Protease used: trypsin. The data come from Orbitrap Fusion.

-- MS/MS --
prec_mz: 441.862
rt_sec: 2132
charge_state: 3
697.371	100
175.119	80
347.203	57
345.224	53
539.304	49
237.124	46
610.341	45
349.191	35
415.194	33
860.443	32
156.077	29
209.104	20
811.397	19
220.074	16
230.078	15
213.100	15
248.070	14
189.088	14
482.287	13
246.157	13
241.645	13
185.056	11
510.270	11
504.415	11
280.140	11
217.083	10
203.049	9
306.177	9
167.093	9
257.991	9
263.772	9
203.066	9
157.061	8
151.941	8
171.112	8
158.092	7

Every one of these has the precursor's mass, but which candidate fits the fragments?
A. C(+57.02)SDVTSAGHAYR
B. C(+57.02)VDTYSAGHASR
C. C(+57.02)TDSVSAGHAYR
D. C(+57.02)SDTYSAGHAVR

The answer is D, C(+57.02)SDTYSAGHAVR. b and y ions matched to peaks: 2 for A, 1 for B, 2 for C and 10 for D.

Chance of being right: 99%
Peaks accounted for: y1-NH3 at 158.092, internal AV at 171.112, y1 at 175.119, internal SD-H2O at 185.056, internal DT-CO at 189.088, internal SD at 203.066, internal HA at 209.104, internal DT at 217.083, a2 at 220.074, y4^2 at 241.645, b2 at 248.070, y3 at 345.224, y7^2 at 349.191, y4 at 482.287, y5 at 539.304, y6 at 610.341, y7 at 697.371, y8 at 860.443